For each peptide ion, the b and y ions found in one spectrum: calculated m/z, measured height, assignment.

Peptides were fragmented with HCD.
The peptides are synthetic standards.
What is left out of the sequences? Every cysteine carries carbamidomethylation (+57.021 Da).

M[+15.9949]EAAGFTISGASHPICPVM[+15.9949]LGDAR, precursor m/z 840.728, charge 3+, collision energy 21
246.16 <0.143>(y2) 277.09 <0.428>(b2) 348.12 <0.571>(b3) 419.16 <0.357>(b4) 476.18 <0.071>(b5)
623.25 <0.071>(b6) 798.88 <0.143>(y15 2+) 842.40 <0.428>(y16 2+) 898.94 <0.286>(y17 2+) 949.47 <0.571>(y18 2+)
1023.00 <0.286>(y19 2+) 1051.51 <1.000>(y20 2+) 1087.03 <0.786>(y21 2+) 1122.55 <0.571>(y22 2+) 1244.61 <0.071>(y11)

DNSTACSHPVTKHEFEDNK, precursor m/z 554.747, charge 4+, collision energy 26
147.11 <0.020>(y1) 230.08 <0.320>(b2) 261.16 <0.280>(y2) 317.11 <0.050>(b3) 448.56 <0.040>(y11 3+)
459.70 <0.120>(y7 2+) 522.23 <0.030>(b14 3+) 523.25 <0.050>(y13 3+) 574.27 <0.020>(y9 2+) 576.60 <0.220>(y14 3+)
600.28 <1.000>(y15 3+) 633.96 <0.510>(y16 3+) 652.29 <0.050>(y5) 662.97 <0.930>(y17 3+) 672.33 <0.180>(y11 2+)
740.86 <0.040>(y12 2+) 781.34 <0.050>(y6) 784.38 <0.060>(y13 2+) 864.39 <0.150>(y14 2+) 899.91 <0.060>(y15 2+)
918.40 <0.020>(y7)

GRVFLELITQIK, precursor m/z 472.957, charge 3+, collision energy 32
147.11 <0.080>(y1) 214.13 <0.030>(b2) 260.20 <0.170>(y2) 301.70 <0.050>(y5 2+) 313.20 <0.040>(b3)
351.70 <0.020>(b6 2+) 388.26 <0.060>(y3) 408.24 <0.010>(b7 2+) 460.27 <0.340>(b4) 489.30 <0.810>(y4)
573.35 <0.390>(b5) 602.39 <0.570>(y5) 702.39 <1.000>(b6) 715.47 <0.290>(y6) 815.48 <0.350>(b7)
844.51 <0.080>(y7) 928.56 <0.010>(b8)

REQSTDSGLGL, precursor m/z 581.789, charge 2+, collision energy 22
132.10 <0.130>(y1) 189.12 <0.820>(y2) 286.15 <0.020>(b2) 302.21 <0.080>(y3) 359.23 <0.040>(y4)
414.21 <0.050>(b3) 431.19 <0.100>(b8 2+) 446.26 <0.040>(y5) 487.73 <0.250>(b9 2+) 501.24 <0.030>(b4)
516.24 <0.380>(b10 2+) 561.29 <0.020>(y6) 602.29 <0.060>(b5) 662.34 <0.010>(y7) 717.32 <0.100>(b6)
749.37 <0.020>(y8) 804.35 <0.110>(b7) 861.37 <0.730>(b8) 974.45 <1.000>(b9) 1031.48 <0.290>(b10)